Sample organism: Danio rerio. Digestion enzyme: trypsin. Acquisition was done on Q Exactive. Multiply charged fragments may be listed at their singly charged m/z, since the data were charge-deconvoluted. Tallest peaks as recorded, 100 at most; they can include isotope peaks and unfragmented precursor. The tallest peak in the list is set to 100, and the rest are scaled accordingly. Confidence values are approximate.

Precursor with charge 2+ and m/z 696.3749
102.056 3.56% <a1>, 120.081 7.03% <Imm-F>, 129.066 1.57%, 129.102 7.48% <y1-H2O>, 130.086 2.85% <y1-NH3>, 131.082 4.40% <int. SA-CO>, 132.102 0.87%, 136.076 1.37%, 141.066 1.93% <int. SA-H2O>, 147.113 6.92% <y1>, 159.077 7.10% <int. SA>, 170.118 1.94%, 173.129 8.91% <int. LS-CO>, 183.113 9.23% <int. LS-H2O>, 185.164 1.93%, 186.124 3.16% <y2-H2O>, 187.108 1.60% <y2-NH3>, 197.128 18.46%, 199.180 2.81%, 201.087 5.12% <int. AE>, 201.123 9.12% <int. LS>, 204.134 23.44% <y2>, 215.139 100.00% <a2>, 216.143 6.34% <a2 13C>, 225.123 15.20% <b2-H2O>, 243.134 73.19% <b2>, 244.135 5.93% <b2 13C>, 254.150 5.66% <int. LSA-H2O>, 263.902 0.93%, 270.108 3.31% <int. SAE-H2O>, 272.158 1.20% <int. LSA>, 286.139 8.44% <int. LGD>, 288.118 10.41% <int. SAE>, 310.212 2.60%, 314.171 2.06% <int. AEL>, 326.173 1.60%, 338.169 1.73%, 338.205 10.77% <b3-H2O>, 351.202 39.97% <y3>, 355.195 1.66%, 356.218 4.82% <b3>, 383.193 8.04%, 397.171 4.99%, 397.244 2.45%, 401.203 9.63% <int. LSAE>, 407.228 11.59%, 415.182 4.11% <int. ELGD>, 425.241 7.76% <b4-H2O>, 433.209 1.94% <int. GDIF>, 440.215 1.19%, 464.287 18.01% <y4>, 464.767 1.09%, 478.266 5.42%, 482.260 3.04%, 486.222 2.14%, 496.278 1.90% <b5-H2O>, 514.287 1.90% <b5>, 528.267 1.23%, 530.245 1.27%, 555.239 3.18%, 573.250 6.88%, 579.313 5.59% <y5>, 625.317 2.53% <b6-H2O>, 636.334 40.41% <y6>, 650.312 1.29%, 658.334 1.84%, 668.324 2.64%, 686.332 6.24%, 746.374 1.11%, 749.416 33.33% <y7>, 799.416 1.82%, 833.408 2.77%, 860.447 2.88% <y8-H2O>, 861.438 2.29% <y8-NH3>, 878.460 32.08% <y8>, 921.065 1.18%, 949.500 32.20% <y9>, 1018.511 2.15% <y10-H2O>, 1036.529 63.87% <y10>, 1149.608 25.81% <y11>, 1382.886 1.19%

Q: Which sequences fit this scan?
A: ELLSAELGDIFGK (confidence 99%)

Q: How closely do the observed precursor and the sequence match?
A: The error is +0.6 ppm, given a calculated m/z of 696.3745.

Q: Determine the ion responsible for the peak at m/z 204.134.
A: That's y2 at m/z 204.134, in other words the last 2 residues (GK), charge 1+.

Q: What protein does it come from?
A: Protein S100 (icn, Q6XG62), residues 37 to 49.